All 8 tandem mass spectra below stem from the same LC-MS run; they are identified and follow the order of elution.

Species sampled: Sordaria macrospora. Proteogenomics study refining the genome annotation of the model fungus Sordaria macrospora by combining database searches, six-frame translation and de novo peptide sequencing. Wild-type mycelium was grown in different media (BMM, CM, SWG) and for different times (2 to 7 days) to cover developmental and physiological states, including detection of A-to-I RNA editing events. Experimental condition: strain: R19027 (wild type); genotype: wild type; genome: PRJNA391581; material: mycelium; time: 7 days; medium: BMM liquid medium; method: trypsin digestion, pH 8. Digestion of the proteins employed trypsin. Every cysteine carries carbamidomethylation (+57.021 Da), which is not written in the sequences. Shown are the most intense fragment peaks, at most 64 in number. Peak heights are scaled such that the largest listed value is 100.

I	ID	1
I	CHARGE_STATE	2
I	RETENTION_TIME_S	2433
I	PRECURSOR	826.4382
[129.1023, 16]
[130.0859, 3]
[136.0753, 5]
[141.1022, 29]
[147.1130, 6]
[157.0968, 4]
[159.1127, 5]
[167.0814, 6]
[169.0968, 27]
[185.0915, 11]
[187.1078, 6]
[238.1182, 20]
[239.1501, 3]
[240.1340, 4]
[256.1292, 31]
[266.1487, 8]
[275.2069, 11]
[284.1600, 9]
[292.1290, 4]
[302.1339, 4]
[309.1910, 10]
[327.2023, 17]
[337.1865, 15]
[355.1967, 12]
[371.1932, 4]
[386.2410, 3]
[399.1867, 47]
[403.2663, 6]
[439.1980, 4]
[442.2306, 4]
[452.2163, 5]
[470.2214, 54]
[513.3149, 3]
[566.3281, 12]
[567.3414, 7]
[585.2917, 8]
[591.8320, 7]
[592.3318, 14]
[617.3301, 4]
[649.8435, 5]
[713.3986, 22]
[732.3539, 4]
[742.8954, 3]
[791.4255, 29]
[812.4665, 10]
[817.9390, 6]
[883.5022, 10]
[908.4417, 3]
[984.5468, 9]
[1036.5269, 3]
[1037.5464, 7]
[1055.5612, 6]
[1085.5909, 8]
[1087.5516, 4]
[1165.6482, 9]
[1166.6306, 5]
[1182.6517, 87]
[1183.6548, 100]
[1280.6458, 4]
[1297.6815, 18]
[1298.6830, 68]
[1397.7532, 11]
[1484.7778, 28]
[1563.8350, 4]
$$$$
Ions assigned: [(1183.6548, "y10 M+1"), (1182.6517, "y10"), (470.2214, "b5"), (399.1867, "internal PSVD"), (256.1292, "b3"), (141.1022, "a2"), (169.0968, "b2"), (713.3986, "y5"), (238.1182, "b3-H2O"), (1297.6815, "y11"), (327.2023, "a4"), (129.1023, "y1-H2O"), (337.1865, "b4-H2O"), (355.1967, "b4"), (566.3281, "y4"), (185.0915, "internal PS"), (275.2069, "y2"), (883.5022, "y7"), (812.4665, "y6"), (984.5468, "y8"), (284.1600, "internal PSV"), (1085.5909, "y9"), (266.1487, "internal PSV-H2O"), (591.8320, "y10++"), (187.1078, "internal SV"), (403.2663, "y3"), (167.0814, "internal PS-H2O"), (147.1130, "y1"), (136.0753, "Y immonium"), (159.1127, "internal SV-CO"), (452.2163, "b5-H2O"), (442.2306, "a5"), (617.3301, "internal PTTAVF"), (302.1339, "internal SVD"), (1280.6458, "y11-NH3"), (371.1932, "internal PTTA"), (292.1290, "internal YQ"), (157.0968, "internal PS-CO"), (439.1980, "internal FYQ"), (386.2410, "y3-NH3"), (130.0859, "y1-NH3")]
Best hit: APSVDPTTAVFYQKK
Match confidence: confident
Mods: none; Molecular formula: C76H118N18O23; Order taken from the database: A1-P2

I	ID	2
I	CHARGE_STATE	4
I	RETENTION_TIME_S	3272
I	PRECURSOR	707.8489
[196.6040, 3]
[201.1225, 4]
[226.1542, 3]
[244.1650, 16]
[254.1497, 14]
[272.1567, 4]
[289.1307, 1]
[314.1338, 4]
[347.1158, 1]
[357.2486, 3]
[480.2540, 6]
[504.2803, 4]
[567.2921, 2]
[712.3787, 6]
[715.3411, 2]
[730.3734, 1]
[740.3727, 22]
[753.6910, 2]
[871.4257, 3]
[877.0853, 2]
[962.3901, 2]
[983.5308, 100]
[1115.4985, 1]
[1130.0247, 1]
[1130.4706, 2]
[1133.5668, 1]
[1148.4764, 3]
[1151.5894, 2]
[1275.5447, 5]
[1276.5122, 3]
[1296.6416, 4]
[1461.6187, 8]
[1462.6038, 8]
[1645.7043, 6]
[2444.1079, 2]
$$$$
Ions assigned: [(983.5308, "y8"), (740.3727, "internal PRPEPY"), (244.1650, "y2"), (254.1497, "b3-H2O"), (480.2540, "internal PRPE"), (712.3787, "y6-H2O"), (314.1338, "internal PTD"), (201.1225, "b2"), (1296.6416, "y11"), (504.2803, "y4"), (272.1567, "b3"), (226.1542, "y2-H2O"), (2444.1079, "y20"), (730.3734, "y6"), (289.1307, "internal CK"), (347.1158, "internal WC")]
Best hit: VTAIWCEDGVCKLPTDPRPEPYPK
Match confidence: fairly confident
Mods: only the fixed ones; Molecular formula: C126H194N32O38S2; Order taken from the database: V1-T2, W5-L13, P14-D16, P17-R18, P19-E20, P21-Y22, P23-K24

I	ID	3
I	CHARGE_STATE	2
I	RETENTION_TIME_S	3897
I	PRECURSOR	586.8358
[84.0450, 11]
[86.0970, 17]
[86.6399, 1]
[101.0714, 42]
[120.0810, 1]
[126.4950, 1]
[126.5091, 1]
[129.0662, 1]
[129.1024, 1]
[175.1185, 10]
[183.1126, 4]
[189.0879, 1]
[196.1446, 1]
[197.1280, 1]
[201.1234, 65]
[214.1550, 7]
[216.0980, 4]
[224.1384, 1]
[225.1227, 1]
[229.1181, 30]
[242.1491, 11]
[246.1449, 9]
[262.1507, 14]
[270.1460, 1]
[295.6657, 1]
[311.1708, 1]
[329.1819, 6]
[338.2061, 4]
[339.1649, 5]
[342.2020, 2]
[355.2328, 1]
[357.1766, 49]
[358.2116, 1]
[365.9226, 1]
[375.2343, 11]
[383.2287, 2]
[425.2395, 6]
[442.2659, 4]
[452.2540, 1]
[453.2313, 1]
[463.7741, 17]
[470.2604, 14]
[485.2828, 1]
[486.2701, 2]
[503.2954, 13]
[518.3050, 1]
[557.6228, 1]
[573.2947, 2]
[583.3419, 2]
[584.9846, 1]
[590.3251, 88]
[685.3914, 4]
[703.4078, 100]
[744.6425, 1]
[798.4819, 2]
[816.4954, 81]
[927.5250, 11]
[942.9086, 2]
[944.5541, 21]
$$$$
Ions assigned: [(703.4078, "y6"), (590.3251, "y5"), (816.4954, "y7"), (201.1234, "a2"), (357.1766, "b3"), (101.0714, "Q immonium"), (229.1181, "b2"), (944.5541, "y8"), (86.0970, "L/I immonium"), (463.7741, "y8-H2O++"), (262.1507, "y2"), (470.2604, "b4"), (503.2954, "y4"), (84.0450, "Q-NH3 immonium"), (927.5250, "y8-NH3"), (375.2343, "y3"), (242.1491, "internal LQ"), (175.1185, "y1"), (214.1550, "internal LQ-CO"), (329.1819, "a3"), (339.1649, "b3-H2O"), (442.2659, "a4"), (216.0980, "internal SQ"), (798.4819, "y7-H2O"), (573.2947, "y5-NH3"), (583.3419, "b5"), (486.2701, "y4-NH3"), (358.2116, "y3-NH3"), (485.2828, "y4-H2O"), (295.6657, "y5++"), (452.2540, "b4-H2O"), (355.2328, "internal LQL"), (453.2313, "b4-NH3")]
Best hit: DLQLLSQISR
Match confidence: confident
Mods: none; Molecular formula: C50H89N15O17; Order taken from the database: D1-L2

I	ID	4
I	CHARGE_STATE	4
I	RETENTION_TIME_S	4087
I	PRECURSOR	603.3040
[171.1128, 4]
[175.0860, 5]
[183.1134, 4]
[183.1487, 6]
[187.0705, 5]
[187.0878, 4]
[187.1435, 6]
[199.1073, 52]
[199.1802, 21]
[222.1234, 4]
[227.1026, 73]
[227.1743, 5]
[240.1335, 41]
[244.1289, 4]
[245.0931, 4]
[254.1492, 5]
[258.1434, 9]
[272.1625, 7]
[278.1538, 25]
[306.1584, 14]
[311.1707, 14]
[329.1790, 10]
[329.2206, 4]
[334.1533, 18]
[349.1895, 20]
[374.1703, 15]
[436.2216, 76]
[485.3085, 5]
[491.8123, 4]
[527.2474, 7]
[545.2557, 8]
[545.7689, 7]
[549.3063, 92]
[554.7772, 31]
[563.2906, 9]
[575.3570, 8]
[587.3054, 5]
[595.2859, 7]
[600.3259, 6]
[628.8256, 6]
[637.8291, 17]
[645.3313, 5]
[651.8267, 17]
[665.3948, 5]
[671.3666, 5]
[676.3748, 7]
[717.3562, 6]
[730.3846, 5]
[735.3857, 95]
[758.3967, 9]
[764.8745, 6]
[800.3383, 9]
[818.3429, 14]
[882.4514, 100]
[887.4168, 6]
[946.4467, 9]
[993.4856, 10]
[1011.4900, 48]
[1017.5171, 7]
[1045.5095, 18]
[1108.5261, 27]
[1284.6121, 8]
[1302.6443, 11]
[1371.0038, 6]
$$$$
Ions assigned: [(882.4514, "y7"), (735.3857, "y6"), (549.3063, "y5"), (436.2216, "y4"), (227.1026, "internal PE"), (199.1073, "internal PE-CO"), (1011.4900, "y8"), (240.1335, "b2-H2O"), (554.7772, "y9++"), (278.1538, "y2"), (349.1895, "y3"), (334.1533, "internal FW"), (1045.5095, "b10"), (651.8267, "b13++"), (374.1703, "internal PEF"), (306.1584, "internal FW-CO"), (311.1707, "b3-H2O"), (818.3429, "b8"), (1302.6443, "b13"), (329.1790, "b3"), (993.4856, "y8-H2O"), (258.1434, "b2"), (800.3383, "b8-H2O"), (946.4467, "b9"), (545.2557, "b5"), (1017.5171, "a10"), (527.2474, "b5-H2O"), (545.7689, "y9-H2O++"), (595.2859, "b12++"), (764.8745, "b15++"), (187.0705, "internal AD"), (171.1128, "internal GI"), (244.1289, "internal DK")]
Best hit: EKASESADKVSGIPEFWLSAMK
Match confidence: confident
Mods: none; Molecular formula: C107H168N26O35S; Order taken from the database: E1-K2, S4-E5, S6-D8, S11-G12, M21-K22

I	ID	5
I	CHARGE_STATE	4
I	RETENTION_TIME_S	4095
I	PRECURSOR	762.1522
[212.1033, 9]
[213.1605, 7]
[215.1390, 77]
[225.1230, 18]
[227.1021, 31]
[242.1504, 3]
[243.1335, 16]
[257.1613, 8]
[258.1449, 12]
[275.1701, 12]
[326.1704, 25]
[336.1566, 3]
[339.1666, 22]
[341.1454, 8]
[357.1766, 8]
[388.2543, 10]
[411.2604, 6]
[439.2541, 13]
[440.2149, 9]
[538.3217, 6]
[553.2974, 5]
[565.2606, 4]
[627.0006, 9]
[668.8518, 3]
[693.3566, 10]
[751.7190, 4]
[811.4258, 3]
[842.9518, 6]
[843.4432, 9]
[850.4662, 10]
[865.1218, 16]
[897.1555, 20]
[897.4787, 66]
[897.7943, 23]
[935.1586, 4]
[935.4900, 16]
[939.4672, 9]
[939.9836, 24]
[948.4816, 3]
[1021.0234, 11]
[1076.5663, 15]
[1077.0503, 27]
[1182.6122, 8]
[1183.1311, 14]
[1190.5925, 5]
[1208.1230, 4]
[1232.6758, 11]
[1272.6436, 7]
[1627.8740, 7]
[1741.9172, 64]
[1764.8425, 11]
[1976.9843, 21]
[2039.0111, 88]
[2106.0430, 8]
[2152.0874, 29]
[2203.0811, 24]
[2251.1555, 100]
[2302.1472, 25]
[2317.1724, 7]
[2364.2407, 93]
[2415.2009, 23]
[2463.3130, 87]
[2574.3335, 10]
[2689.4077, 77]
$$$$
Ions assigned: [(2251.1555, "y20"), (2364.2407, "y21"), (2039.0111, "y18"), (2463.3130, "y22"), (215.1390, "a2"), (2689.4077, "y24"), (1741.9172, "y16"), (227.1021, "internal PE"), (2152.0874, "y19"), (326.1704, "internal PEV"), (939.9836, "y17++"), (339.1666, "b3-H2O"), (225.1230, "b2-H2O"), (243.1335, "b2"), (439.2541, "internal PEVI"), (258.1449, "y2-NH3"), (275.1701, "y2"), (388.2543, "y3"), (850.4662, "y7"), (2574.3335, "y23-H2O"), (212.1033, "internal NP"), (627.0006, "y17+++"), (440.2149, "internal NPEV"), (1182.6122, "y21++"), (341.1454, "internal NPE"), (357.1766, "b3"), (257.1613, "y2-H2O"), (1627.8740, "y14"), (213.1605, "internal VI"), (842.9518, "y15++"), (538.3217, "internal PEVIV"), (1190.5925, "y10"), (935.1586, "y25+++"), (565.2606, "b5-H2O"), (242.1504, "internal LQ")]
Best hit: EINPEVIVLCHGGPIARPQDAEYVLQK
Match confidence: confident
Mods: only the fixed ones; Molecular formula: C135H217N37O41S; Order taken from the database: E1-I2, P4-E5, P14-R17, P18-D20, A21-V24, Q26-K27

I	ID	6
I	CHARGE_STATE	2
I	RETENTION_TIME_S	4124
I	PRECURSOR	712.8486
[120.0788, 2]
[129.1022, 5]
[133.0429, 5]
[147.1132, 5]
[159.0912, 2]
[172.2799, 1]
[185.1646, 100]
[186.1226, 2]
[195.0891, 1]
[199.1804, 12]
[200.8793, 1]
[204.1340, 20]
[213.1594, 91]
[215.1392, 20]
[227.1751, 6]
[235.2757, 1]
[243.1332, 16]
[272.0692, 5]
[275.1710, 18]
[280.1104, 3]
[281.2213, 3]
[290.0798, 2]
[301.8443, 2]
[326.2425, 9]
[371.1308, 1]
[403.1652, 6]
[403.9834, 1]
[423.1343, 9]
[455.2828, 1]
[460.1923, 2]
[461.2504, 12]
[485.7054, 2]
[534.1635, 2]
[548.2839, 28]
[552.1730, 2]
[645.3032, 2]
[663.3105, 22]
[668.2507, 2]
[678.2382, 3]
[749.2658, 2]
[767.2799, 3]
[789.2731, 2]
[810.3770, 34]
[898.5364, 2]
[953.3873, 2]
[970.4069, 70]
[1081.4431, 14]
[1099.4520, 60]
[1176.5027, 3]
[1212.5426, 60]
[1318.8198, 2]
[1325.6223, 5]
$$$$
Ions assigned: [(185.1646, "a2"), (213.1594, "b2"), (970.4069, "y8"), (1212.5426, "y10"), (1099.4520, "y9"), (810.3770, "y7"), (548.2839, "y5"), (663.3105, "y6"), (204.1340, "y2"), (215.1392, "internal LE-CO"), (275.1710, "y3"), (243.1332, "internal LE"), (1081.4431, "y9-H2O"), (199.1804, "internal LL-CO"), (461.2504, "y4"), (326.2425, "b3"), (423.1343, "internal CFD"), (227.1751, "internal LL"), (403.1652, "internal LEC"), (129.1022, "y1-H2O"), (133.0429, "C(cam) immonium"), (147.1132, "y1"), (272.0692, "internal EC-H2O"), (1325.6223, "y11"), (159.0912, "W immonium"), (186.1226, "y2-H2O"), (485.7054, "y8++"), (953.3873, "y8-NH3"), (120.0788, "F immonium"), (290.0798, "internal EC"), (552.1730, "internal ECFD"), (645.3032, "y6-H2O"), (455.2828, "b4")]
Best hit: VLLECFDSWAGK
Match confidence: confident
Mods: only the fixed ones; Molecular formula: C65H97N15O19S; Order taken from the database: none

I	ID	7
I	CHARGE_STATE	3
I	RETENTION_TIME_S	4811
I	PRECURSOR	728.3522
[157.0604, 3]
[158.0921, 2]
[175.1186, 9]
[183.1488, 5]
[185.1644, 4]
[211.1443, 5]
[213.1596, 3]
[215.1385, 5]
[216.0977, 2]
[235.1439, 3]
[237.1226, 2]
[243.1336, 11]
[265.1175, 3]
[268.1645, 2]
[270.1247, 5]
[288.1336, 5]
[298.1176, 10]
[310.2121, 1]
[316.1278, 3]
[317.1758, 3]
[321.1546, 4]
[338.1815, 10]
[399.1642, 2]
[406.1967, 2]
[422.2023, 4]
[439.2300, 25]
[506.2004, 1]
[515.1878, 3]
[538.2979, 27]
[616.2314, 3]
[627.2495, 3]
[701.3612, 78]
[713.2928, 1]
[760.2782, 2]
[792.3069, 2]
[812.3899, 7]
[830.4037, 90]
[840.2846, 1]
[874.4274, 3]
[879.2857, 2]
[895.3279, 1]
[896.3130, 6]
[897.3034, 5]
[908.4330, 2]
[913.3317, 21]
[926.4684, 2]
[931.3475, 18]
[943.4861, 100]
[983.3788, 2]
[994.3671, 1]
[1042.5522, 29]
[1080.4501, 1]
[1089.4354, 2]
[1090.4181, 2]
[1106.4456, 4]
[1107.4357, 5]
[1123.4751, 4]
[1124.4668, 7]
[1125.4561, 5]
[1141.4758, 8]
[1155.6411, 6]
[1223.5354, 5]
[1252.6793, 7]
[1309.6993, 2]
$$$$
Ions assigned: [(943.4861, "y7"), (830.4037, "y6"), (701.3612, "y5"), (1042.5522, "y8"), (538.2979, "y4"), (439.2300, "y3"), (913.3317, "b8-H2O"), (931.3475, "b8"), (243.1336, "internal LE"), (338.1815, "y2"), (298.1176, "b2-H2O"), (175.1186, "y1"), (1141.4758, "b10"), (1124.4668, "b10-NH3"), (1252.6793, "y10"), (812.3899, "y6-H2O"), (1155.6411, "y9"), (288.1336, "a2"), (183.1488, "internal PL-CO"), (1223.5354, "b11-NH3"), (215.1385, "internal LE-CO"), (211.1443, "internal PL"), (185.1644, "internal LV-CO"), (422.2023, "y3-NH3"), (321.1546, "y2-NH3"), (1123.4751, "b10-H2O"), (265.1175, "internal TY"), (316.1278, "b2"), (627.2495, "b5-H2O"), (213.1596, "internal LV"), (926.4684, "y7-NH3"), (216.0977, "internal TN"), (237.1226, "internal TY-CO"), (1309.6993, "y11"), (268.1645, "internal GPL"), (399.1642, "b3-H2O"), (760.2782, "b6"), (406.1967, "internal LEY"), (158.0921, "y1-NH3"), (310.2121, "internal PLV")]
Best hit: EWTNNDNGPLVLEYVTYR
Match confidence: confident
Mods: none; Molecular formula: C98H143N25O32; Order taken from the database: E1-W2, T3-D6

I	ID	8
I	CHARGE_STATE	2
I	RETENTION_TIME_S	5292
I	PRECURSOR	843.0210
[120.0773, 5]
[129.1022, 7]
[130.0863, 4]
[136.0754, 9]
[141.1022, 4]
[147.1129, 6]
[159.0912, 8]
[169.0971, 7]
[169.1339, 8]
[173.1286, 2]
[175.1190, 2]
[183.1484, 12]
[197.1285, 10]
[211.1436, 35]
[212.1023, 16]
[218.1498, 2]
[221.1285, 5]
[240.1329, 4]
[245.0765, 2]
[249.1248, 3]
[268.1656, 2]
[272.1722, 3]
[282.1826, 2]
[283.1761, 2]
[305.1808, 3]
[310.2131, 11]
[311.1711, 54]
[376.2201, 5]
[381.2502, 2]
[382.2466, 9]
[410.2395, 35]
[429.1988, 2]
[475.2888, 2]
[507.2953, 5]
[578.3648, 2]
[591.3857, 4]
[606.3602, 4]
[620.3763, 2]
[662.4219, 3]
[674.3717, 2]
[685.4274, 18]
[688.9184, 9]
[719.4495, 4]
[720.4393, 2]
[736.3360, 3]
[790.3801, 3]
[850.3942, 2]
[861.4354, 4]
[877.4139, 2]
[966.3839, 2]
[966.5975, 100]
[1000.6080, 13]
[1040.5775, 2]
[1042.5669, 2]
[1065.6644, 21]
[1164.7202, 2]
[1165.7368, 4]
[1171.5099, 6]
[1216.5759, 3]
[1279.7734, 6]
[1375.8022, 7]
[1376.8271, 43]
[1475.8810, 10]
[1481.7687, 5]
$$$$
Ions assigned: [(966.5975, "y10"), (311.1711, "internal VPN"), (211.1436, "b2"), (410.2395, "internal VPNV"), (1065.6644, "y11"), (685.4274, "y7"), (212.1023, "internal PN"), (1000.6080, "b10"), (183.1484, "a2"), (310.2131, "b3"), (197.1285, "internal PV"), (169.1339, "internal PV-CO"), (169.0971, "internal PA"), (129.1022, "y1-H2O"), (147.1129, "y1"), (376.2201, "y4"), (507.2953, "internal PVPNV"), (141.1022, "internal PA-CO"), (719.4495, "b7"), (130.0863, "y1-NH3"), (591.3857, "internal PALPLV"), (606.3602, "internal PVPNVV"), (305.1808, "y3"), (475.2888, "y5"), (381.2502, "internal VPAL"), (282.1826, "internal PAL"), (268.1656, "internal VPA"), (620.3763, "b6"), (1164.7202, "y12"), (218.1498, "y2")]
Best hit: IPVPNVVPALPLVASAK
Match confidence: confident
Mods: none; Molecular formula: C80H137N19O20; Order taken from the database: I1-P2, P4-N5, P8-L10, P11-L12